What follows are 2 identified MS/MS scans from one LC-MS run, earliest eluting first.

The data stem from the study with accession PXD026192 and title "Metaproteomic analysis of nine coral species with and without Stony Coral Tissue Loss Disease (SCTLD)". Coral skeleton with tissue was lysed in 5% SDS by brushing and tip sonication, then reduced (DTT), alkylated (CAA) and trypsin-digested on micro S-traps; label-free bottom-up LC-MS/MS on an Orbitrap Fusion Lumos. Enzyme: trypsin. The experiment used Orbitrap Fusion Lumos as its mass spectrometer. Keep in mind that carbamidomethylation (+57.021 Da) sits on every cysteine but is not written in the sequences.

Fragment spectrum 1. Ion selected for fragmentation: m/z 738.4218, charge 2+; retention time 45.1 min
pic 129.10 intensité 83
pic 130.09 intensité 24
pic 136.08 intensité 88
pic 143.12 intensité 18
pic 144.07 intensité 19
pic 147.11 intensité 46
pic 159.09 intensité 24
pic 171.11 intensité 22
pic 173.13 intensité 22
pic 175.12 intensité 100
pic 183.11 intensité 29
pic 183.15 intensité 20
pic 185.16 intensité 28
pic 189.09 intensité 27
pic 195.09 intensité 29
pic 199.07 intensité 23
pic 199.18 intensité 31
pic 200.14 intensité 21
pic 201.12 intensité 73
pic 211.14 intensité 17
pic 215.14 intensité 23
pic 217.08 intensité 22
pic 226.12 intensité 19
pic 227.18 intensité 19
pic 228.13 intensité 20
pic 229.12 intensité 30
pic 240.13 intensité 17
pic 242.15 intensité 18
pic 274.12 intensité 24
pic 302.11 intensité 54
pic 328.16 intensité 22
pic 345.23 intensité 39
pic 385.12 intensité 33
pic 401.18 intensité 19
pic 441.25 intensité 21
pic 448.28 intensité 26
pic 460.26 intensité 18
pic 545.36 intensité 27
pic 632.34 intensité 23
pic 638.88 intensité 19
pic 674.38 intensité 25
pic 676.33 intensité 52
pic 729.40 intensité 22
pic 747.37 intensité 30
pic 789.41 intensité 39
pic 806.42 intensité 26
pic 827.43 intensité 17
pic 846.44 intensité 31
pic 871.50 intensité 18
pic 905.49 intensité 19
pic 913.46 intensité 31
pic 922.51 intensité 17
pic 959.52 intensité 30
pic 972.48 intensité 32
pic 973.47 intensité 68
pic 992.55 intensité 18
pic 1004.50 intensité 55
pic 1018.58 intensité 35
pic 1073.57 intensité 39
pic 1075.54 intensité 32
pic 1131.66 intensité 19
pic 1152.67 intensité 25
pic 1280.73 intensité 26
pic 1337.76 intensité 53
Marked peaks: {"136.08": "imm Y", "175.12": "y1", "242.15": "internal GAL", "328.16": "b5", "441.25": "b6", "545.36": "y4", "638.88": "y11 2+", "674.38": "y12 2+", "729.40": "prec-H2O 2+", "806.42": "y6-NH3", "905.49": "y7-NH3", "922.51": "y7", "1018.58": "y8-NH3", "1131.66": "y9-NH3"}
Possible peptides:
- GAAGALLVYDITRR (probable, 95%)
Precursor error: +2.3 ppm
Observed mass: 1474.829 Da
Stretches of unproven order: G1-A2, G4-A5, V8-D10, I11-R13

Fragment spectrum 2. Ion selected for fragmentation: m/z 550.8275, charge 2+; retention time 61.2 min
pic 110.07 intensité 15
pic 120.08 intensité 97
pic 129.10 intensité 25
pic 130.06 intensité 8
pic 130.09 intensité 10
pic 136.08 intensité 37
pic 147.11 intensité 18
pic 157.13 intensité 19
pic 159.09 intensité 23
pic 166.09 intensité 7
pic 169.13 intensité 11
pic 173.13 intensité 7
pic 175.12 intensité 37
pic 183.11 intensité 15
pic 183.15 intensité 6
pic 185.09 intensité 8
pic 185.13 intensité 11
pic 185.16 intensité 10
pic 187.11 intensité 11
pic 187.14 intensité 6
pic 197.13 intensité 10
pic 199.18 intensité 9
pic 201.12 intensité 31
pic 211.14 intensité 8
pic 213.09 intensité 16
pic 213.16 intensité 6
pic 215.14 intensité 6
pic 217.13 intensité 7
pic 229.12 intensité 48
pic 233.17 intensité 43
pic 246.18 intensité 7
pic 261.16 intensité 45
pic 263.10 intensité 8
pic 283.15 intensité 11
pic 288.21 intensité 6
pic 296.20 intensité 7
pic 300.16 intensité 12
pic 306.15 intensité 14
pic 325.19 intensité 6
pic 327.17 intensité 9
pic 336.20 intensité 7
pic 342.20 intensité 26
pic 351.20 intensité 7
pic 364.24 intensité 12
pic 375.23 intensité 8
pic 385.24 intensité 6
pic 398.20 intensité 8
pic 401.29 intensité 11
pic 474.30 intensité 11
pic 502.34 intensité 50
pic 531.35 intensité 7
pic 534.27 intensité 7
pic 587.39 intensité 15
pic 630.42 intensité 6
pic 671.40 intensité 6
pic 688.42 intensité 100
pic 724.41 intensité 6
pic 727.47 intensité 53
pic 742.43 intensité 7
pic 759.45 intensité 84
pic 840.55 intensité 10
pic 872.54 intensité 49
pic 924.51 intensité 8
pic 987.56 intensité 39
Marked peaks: {"157.13": "internal LA-CO", "159.09": "imm W", "175.12": "y1", "185.13": "internal LA", "187.14": "internal TL-CO", "197.13": "internal TL-H2O", "201.12": "a2", "215.14": "internal TL", "229.12": "b2", "288.21": "y2", "300.16": "internal DLA", "336.20": "y5-NH3 2+", "342.20": "b3", "401.29": "y3", "502.34": "y4", "688.42": "y5", "742.43": "y6-NH3", "759.45": "y6", "872.54": "y7", "987.56": "y8"}
Possible peptides:
- LDLAWTLLR (secure, 99%)
Precursor error: +1.3 ppm
Observed mass: 1099.640 Da
Stretches of unproven order: none